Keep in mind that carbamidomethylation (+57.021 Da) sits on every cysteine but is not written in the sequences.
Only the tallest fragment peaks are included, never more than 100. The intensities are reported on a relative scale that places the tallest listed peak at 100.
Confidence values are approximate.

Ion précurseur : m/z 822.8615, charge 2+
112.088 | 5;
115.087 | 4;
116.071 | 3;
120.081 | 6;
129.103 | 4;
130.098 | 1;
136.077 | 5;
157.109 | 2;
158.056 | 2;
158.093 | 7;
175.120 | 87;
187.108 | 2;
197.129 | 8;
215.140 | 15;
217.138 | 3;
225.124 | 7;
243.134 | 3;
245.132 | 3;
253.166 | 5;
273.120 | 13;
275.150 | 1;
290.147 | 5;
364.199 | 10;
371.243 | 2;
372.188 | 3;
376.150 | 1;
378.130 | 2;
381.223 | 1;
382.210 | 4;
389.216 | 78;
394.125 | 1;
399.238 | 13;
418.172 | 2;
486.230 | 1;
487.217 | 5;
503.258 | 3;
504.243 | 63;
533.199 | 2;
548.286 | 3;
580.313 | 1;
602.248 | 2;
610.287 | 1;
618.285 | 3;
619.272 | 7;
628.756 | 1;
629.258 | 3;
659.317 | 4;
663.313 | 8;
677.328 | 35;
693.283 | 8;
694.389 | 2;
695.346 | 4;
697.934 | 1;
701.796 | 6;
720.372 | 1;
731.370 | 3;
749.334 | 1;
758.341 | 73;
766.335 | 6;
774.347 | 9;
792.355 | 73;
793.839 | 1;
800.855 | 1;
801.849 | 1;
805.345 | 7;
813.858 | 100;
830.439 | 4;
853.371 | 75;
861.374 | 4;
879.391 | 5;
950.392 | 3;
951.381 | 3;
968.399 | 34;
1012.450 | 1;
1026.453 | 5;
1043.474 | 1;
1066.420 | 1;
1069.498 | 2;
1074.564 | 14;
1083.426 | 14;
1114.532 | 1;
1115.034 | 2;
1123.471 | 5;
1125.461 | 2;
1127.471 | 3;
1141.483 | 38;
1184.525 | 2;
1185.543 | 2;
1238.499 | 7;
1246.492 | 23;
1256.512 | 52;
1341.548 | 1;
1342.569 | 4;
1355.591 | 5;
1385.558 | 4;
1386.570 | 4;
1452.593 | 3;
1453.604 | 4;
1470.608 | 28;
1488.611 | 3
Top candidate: (+43.01)-VQKYDDSFDDVDR, probability 0.99
Elemental formula: C69H101N19O28; Monoisotopic mass: 1643.7063 Da; Intensity explained: 77%; Cleavages seen: 10 of 12
Ion assignments: parent-H2O++ (813.86) | y1+ (175.12) | y3+ (389.22) | y7+ (853.37) | b6+ (792.36) | y4+ (504.24) | b10+ (1256.51) | b9+ (1141.48) | b5+ (677.33) | y8+ (968.40) | b12+ (1470.61) | y10+ (1246.49) | y9+ (1083.43) | y2-NH3+ (273.12) | b3+ (399.24) | b6-H2O+ (774.35) | b10-H2O+ (1238.50) | y1-NH3+ (158.09) | y5+ (619.27) | immonium F (120.08) | y6+ (766.34) | b7+ (879.39) | b9-H2O+ (1123.47) | b11+ (1355.59) | immonium R-NH3 (112.09) | y2+ (290.15) | b8+ (1026.45) | immonium Y (136.08) | y4-NH3+ (487.22) | b5-H2O+ (659.32) | b12-H2O+ isotope (1453.60) | a1+ (115.09) | b7-H2O+ (861.37) | b3-NH3+ (382.21) | y8-NH3+ (951.38) | b12-H2O+ (1452.59) | y8-H2O+ (950.39) | y3-NH3+ (372.19) | y1-H2O+ (157.11) | y5-NH3+ (602.25) | a3+ (371.24) | int FDD (378.13) | y4-H2O+ (486.23) | b10++ (628.76) | int YDD (394.13) | b3-H2O+ (381.22)

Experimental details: organism=Homo sapiens. Fragmentation technique: HCD.